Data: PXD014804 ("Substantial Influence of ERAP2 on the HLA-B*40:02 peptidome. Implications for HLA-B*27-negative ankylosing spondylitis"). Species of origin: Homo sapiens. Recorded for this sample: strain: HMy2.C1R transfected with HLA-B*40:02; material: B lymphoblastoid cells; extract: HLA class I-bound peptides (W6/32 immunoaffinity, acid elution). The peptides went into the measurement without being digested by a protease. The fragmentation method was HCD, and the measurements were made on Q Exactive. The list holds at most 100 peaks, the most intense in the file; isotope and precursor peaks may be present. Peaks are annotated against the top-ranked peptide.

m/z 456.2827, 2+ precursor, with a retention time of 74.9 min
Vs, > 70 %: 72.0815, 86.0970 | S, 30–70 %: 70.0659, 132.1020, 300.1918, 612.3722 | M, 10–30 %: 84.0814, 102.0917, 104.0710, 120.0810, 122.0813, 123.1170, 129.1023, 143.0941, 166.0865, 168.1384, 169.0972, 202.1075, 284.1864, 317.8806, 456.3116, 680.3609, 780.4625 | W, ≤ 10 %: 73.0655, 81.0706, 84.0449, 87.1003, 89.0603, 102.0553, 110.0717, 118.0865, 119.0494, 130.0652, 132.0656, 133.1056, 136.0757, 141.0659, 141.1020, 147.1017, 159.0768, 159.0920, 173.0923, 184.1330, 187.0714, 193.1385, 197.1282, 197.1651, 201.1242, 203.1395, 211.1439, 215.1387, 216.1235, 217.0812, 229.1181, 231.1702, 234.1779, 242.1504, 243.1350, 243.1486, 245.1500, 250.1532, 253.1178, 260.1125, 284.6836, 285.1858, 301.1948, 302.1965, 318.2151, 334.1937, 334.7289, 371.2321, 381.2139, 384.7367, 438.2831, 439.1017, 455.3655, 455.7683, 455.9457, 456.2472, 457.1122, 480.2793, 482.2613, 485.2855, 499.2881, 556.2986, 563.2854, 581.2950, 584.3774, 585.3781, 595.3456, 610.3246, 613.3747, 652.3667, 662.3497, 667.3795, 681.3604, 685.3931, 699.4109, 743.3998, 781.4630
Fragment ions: [(132.1020, "y1 +L"), (203.1395, "y2 +A"), (300.1918, "y3 +P"), (371.2321, "b3 +KEL"), (499.2881, "b4 +Q"), (612.3722, "b5 +I"), (780.4625, "b7 +PA"), (482.2613, "b4-NH3"), (595.3456, "b5-NH3"), (584.3774, "a5"), (70.0659, "imm(P)"), (84.0449, "imm(E-H2O)"), (84.0814, "imm(K-NH3)"), (86.0970, "imm(L/I)"), (102.0553, "imm(E)"), (87.1003, "imm(L/I) isotope"), (133.1056, "y1 isotope"), (301.1948, "y3 isotope"), (613.3747, "b5 isotope"), (781.4630, "b7 isotope")]
Sequence: KELQIPAL
Assignment confidence: secure
Modified residues: none
Chemical formula: C42H74N10O12
Theoretical neutral mass: 910.5488 Da
Intensity explained: 39%
Bond coverage: 5 of 7
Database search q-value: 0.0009
Protein's organism: Homo sapiens
Measured neutral mass: 910.551 Da